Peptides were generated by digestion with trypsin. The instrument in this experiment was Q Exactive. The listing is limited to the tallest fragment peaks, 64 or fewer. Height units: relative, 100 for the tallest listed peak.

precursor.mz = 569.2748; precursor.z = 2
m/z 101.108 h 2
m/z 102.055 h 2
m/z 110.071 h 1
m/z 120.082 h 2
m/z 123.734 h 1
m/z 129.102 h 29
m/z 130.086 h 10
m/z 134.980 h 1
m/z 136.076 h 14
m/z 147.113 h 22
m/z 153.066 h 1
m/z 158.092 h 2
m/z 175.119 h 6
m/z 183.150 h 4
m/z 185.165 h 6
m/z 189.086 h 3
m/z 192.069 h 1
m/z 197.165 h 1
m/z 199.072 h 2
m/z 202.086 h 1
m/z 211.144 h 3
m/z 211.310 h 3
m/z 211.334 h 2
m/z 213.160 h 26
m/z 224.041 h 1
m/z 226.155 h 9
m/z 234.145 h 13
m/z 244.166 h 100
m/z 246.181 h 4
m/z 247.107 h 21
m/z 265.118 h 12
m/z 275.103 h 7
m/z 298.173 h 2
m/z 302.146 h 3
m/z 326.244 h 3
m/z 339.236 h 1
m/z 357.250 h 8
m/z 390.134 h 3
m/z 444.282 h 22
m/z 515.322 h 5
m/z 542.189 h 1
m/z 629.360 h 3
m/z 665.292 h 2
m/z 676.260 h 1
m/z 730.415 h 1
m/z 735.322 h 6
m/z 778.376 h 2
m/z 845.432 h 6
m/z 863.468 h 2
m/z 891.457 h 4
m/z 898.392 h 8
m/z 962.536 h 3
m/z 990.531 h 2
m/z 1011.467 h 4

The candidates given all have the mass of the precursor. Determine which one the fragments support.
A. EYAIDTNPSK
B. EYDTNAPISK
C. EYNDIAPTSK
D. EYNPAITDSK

EYDTNAPISK, option B. Totals of matched b and y ions: 3 for A, 7 for B, 3 for C and 3 for D.

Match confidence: 99%
Ion assignments: 101.108 -> imm(K) | 102.055 -> a1 | 129.102 -> y1-H2O | 130.086 -> y1-NH3 | 136.076 -> imm(Y) | 147.113 -> y1 | 234.145 -> y2 | 265.118 -> a2 | 275.103 -> b2-H2O | 390.134 -> b3-H2O | 444.282 -> y4 | 515.322 -> y5 | 629.360 -> y6 | 676.260 -> b6-H2O | 730.415 -> y7 | 845.432 -> y8